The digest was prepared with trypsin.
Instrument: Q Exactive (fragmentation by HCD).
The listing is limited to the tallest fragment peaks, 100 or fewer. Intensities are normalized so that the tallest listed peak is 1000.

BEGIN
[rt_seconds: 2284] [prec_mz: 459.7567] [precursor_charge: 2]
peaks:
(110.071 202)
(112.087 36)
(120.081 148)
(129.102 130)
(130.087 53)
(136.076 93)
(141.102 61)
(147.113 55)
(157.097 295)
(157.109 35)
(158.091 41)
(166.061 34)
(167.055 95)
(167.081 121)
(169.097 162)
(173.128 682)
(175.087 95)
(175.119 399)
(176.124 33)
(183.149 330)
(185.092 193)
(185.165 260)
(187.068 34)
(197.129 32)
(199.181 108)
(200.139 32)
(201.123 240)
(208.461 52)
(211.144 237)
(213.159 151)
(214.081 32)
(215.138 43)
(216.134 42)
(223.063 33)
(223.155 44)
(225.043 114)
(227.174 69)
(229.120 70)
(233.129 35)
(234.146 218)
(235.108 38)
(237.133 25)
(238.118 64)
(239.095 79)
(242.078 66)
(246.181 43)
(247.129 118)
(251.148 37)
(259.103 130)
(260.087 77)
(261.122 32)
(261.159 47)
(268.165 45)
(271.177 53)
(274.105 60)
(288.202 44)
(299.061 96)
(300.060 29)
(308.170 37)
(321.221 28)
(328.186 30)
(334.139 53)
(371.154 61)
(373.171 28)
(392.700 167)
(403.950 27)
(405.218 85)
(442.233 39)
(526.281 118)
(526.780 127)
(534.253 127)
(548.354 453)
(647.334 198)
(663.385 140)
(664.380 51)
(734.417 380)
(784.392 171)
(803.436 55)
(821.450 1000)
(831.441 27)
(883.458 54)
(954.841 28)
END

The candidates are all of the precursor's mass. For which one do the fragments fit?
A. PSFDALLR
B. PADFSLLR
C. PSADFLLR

Option C: PSADFLLR.

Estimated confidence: 0.99
Identified fragments: 175.119 is y1, 288.202 is y2, 548.354 is y4, 663.385 is y5, 734.417 is y6, 821.450 is y7, 185.092 is b2, 371.154 is b4, 157.109 is y1-18, 158.091 is y1-17, 271.177 is y2-17, 803.436 is y7-18, 167.081 is b2-18, 238.118 is b3-18, 157.097 is a2, 274.105 is internal-SAD, 334.139 is internal-ADF, 112.087 is R-17 immonium, 120.081 is F immonium, 176.124 is y1+i